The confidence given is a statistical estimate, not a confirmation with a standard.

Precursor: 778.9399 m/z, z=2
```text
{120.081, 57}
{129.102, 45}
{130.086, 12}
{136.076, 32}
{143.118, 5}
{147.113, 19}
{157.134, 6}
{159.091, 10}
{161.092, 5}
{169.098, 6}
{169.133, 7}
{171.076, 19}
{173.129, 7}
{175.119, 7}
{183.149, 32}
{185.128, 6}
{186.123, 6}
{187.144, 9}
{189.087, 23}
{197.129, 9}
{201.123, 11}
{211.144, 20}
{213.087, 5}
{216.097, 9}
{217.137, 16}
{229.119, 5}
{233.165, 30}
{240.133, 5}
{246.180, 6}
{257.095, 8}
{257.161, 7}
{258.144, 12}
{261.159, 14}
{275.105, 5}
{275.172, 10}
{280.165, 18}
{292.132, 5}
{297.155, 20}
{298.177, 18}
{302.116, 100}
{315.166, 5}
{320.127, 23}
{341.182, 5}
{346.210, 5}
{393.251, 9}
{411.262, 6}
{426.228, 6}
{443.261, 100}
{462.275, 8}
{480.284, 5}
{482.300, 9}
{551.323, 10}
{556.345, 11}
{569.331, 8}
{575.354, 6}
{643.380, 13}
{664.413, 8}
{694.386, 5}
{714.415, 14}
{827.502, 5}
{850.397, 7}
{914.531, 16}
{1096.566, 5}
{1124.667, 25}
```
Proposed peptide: STMIPLSLASLPAQK
Conf.: 0.99
Modifications: none
Formula: C69H121N17O21S
Calculated mass: 1555.8644 Da
Mass error: +0.6 ppm
Backbone bonds with an ion: 12 of 14
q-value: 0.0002
Species: Treponema denticola
Order taken from the database: S1-T2, P5-L6
Peaks accounted for: 129.102 y1-H2O, 130.086 y1-NH3, 147.113 y1, 157.134 int(LA-CO), 161.092 a2, 169.098 int(PA), 171.076 b2-H2O, 173.129 int(LS-CO), 183.149 int(IP-CO), 185.128 int(LA), 189.087 b2, 201.123 int(LS), 211.144 int(IP), 257.161 y2-H2O, 258.144 y2-NH3, 275.172 y2, 280.165 int(PLS-H2O), 292.132 a3, 297.155 int(PAQ), 298.177 int(PLS), 302.116 b3-H2O, 320.127 b3, 346.210 y3, 411.262 int(IPLS), 443.261 y4, 482.300 int(PLSLA), 556.345 y5, 569.331 int(PLSLAS), 643.380 y6, 714.415 y7, 827.502 y8, 914.531 y9, 1124.667 y11

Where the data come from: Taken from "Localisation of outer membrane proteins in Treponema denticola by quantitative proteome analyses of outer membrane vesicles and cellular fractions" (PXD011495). The sample was prepared from Treponema denticola ATCC 35405. Recorded for this sample: strain: ATCC 35405. Digested with trypsin. MS instrument: Q Exactive.